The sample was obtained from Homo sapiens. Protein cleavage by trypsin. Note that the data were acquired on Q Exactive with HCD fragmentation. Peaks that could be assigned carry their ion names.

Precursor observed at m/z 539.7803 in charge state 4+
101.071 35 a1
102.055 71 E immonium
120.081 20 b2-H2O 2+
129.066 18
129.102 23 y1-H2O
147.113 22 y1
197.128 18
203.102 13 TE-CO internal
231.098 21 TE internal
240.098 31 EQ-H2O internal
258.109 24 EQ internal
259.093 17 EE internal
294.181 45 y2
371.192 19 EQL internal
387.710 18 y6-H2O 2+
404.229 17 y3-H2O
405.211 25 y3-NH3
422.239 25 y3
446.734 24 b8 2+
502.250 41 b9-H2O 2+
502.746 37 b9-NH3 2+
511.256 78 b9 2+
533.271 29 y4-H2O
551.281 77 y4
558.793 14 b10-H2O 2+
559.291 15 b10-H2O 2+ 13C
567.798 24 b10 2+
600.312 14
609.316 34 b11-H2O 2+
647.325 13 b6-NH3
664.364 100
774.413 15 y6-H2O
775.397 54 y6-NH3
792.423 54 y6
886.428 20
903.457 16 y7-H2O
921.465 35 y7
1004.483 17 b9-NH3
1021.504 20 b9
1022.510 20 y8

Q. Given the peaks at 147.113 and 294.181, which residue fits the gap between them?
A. The two peaks differ by 147.068; this matches phenylalanine (F), residue mass 147.068.

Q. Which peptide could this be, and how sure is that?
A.
  QKHAQAVEELTEQLEQFK | firm, 99%

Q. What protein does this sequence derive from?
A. Myosin-11 (MYH11, P35749), residues 1199 to 1216.